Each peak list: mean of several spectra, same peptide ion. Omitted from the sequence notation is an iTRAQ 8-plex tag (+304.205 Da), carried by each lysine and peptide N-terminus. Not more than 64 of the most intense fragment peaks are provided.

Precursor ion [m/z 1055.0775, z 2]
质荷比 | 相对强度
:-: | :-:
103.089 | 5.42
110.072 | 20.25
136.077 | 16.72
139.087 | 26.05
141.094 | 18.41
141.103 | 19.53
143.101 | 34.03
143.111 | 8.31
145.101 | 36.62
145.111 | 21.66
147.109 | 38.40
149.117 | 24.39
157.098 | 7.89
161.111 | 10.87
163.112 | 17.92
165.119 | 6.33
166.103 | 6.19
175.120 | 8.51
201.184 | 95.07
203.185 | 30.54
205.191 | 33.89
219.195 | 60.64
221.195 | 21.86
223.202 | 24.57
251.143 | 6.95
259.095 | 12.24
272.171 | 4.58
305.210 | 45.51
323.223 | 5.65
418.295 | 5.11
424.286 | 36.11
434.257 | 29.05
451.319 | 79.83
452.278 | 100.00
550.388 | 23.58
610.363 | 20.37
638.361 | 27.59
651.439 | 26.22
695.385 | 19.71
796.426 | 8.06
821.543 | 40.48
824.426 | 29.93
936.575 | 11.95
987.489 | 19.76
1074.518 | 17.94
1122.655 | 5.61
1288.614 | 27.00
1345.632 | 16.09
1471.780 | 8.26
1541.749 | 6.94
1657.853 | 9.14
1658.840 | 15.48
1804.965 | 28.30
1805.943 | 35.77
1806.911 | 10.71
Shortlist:
1. FWGEYSVDGLTVK, 99%
Modified residues: only the fixed ones
Calculated mass: 2108.1404 Da
Intensity explained: 46%
Protein: Ribosomal RNA small subunit methyltransferase C (rsmC, P39406)
Protein's organism: Escherichia coli
Peak assignments:
451.32 y1 +K
550.39 y2 +V
651.44 y3 +T
821.54 y5 +GL
936.58 y6 +D
1122.66 y8 +SV
1471.78 y11 +GEY
1657.85 y12 +W
452.28 b1 +F
638.36 b2 +W
695.39 b3 +G
824.43 b4 +E
987.49 b5 +Y
1074.52 b6 +S
1288.61 b8 +VD
1345.63 b9 +G
1658.84 b12 +LTV
1541.75 b11-H2O
424.29 a1
610.36 a2
796.43 a4
136.08 Y immonium
305.21 cleaved tag

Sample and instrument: Sample from Escherichia coli. Precursor fragmentation: HCD.